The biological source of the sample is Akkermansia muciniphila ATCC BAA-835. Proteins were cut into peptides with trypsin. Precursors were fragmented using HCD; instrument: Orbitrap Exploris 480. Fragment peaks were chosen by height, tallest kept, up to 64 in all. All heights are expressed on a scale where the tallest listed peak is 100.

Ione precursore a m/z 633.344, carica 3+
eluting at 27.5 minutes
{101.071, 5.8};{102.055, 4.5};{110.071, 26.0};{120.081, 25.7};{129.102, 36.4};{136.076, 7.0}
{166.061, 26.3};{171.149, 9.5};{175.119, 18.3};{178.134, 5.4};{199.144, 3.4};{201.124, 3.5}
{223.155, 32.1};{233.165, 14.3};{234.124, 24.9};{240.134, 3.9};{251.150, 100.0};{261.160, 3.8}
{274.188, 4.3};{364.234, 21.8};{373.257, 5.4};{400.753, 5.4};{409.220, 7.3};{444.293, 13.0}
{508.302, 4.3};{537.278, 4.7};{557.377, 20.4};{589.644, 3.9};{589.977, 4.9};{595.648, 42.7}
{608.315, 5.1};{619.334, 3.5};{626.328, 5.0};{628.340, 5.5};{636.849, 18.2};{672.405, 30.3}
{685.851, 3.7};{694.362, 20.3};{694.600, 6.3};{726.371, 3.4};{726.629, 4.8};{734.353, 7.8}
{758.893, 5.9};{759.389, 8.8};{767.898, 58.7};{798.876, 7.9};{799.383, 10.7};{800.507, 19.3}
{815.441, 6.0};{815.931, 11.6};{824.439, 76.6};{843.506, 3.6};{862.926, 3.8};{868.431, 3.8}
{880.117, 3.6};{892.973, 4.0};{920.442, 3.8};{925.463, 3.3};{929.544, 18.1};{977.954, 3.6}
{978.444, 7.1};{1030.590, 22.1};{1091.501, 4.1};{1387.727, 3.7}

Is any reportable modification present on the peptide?
No.

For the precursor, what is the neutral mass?
1897.010 Da [(m/z − 1.00728) × 3].

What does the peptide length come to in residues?
16 amino acid residues.

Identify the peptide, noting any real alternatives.
1. LHIFDNQTEKDLAVVR (0.99)

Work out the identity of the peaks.
101.07 [Q immonium], 102.06 [E immonium], 110.07 [H immonium], 120.08 [F immonium], 171.15 [VV-CO internal], 175.12 [y1], 199.14 [VV internal], 223.16 [a2], 233.17 [IF-CO internal], 251.15 [b2], 261.16 [IF internal], 274.19 [y2], 364.23 [b3], 373.26 [y3], 400.75 [y7++], 444.29 [y4], 557.38 [y5], 595.65 [y15+++], 608.32 [b5-H2O], 626.33 [b5], 628.34 [y11-NH3++], 636.85 [y11++], 672.41 [y6], 685.85 [y12-NH3++], 694.36 [y12++], 758.89 [y13-H2O++], 759.39 [y13-NH3++], 767.90 [y13++], 800.51 [y7], 815.44 [y14-H2O++], 815.93 [y14-NH3++], 824.44 [y14++], 868.43 [b7], 892.97 [y15++], 929.54 [y8], 1030.59 [y9], 1387.73 [y12]